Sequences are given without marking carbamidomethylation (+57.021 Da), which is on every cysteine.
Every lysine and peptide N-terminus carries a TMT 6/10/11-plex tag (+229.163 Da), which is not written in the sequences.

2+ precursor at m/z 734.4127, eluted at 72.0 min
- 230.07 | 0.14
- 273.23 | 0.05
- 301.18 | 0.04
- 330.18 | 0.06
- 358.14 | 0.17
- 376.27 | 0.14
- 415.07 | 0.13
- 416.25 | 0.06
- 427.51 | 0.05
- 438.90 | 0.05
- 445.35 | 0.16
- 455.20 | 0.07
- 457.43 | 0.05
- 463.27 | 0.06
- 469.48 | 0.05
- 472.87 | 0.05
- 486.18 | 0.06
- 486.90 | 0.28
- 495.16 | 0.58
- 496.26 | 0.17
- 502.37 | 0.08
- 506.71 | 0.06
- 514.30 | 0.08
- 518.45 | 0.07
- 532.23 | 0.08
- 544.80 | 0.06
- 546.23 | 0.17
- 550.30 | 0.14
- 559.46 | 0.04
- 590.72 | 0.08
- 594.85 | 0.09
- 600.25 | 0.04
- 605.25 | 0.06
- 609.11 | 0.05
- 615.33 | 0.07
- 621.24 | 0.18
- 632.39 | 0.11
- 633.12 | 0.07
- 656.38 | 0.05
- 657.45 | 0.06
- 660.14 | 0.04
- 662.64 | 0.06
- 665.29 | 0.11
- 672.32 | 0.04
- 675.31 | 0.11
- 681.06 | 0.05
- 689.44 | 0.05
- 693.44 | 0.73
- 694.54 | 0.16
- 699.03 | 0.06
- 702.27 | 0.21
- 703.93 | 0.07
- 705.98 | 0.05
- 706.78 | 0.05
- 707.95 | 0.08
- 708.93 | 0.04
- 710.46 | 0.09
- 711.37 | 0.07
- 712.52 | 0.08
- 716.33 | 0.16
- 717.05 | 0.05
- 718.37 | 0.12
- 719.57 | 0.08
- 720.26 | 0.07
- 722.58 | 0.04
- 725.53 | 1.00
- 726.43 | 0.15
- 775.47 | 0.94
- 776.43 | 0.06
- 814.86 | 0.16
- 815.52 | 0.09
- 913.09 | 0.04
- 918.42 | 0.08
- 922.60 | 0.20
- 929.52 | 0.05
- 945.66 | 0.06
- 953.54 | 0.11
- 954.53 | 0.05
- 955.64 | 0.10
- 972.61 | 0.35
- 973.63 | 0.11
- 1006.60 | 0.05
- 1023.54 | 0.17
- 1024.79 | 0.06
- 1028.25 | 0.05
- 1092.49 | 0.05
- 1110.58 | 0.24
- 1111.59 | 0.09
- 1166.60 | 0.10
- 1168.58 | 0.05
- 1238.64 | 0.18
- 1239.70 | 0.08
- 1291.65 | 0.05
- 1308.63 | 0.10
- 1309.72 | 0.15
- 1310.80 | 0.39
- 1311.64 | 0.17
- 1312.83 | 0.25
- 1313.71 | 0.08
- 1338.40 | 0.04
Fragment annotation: 330.18 = a1; 358.14 = b1; 376.27 = y1; 445.35 = b2 or y2-H2O; 463.27 = y2; 532.23 = y3-H2O; 546.23 = b3; 550.30 = y3; 675.31 = b4-H2O; 693.44 = b4; 694.54 = b4 13C; 725.53 = prec-H2O^2; 775.47 = y5; 776.43 = y5 13C; 918.42 = b6; 922.60 = y6; 1006.60 = y7-NH3; 1023.54 = y7; 1110.58 = y8; 1111.59 = y8 13C
Best candidate: QSTFPQSSK (0.99)
Modified residues: only the fixed ones; Calculated monoisotopic mass: 1466.8135 Da; Explained intensity: 38%; Bond coverage: 7 of 8; Source protein: Adenomatous polyposis coli protein (APC, P25054); Order not shown by the fragments: P5-Q6

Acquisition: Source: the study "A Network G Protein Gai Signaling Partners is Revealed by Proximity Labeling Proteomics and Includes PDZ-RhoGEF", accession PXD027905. The sample originates from Homo sapiens. enzyme=trypsin. Instrument = Orbitrap Fusion; fragmentation = CID. Fragment masses are of low resolution, good to about 0.5 m/z.